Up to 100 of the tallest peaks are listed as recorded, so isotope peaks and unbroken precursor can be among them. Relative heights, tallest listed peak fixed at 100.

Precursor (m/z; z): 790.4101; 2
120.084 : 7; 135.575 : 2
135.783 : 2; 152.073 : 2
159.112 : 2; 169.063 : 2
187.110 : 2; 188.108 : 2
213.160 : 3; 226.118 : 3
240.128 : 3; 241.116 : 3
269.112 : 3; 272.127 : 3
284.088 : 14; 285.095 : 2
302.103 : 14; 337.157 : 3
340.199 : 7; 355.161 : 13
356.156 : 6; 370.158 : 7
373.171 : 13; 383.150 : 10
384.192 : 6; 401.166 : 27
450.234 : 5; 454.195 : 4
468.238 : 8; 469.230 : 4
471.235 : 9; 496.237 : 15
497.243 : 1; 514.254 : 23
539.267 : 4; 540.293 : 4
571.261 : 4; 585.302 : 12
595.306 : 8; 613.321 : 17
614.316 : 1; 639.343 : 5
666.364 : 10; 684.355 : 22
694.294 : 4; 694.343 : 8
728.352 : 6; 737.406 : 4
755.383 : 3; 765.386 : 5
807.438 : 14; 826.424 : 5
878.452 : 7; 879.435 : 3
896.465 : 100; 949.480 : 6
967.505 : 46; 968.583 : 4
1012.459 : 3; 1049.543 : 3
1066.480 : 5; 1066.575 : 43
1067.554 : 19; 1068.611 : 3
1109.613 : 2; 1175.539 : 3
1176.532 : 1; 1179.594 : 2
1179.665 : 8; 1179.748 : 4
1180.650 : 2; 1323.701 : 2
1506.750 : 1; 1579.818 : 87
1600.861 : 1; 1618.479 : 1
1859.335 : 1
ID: EGDVIVAPAGSIMHLA
ID confidence: 90%
Mods: none
Formula: C69H114N18O22S
Calculated monoisotopic mass: 1578.8076 Da
Mass error: -1.2 ppm
Share of listed intensity explained: 68%
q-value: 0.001
Peptide ends: one end was not made by the enzyme
Peaks accounted for: y9 = 896.465 | precursor = 1579.818 | y10 = 967.505 | y11 = 1066.575 | b4 = 401.166 | b5 = 514.254 | b7 = 684.355 | b6 = 613.321 | b5-H2O = 496.237 | b3 = 302.103 | b3-H2O = 284.088 | a4 = 373.171 | b4-H2O = 383.150 | y4 = 471.235 | y12 = 1179.665 | b6-H2O = 595.306 | y9-H2O = 878.452 | y3 = 340.199 | y10-H2O = 949.480 | VI internal = 213.160 | GDV internal = 272.127 | PAG internal = 226.118 | b2-H2O = 169.063 | b5-H2O M+1 = 497.243

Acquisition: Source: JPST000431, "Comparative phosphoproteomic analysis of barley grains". The enzyme used for digestion was trypsin. Data were collected on TripleTOF 5600.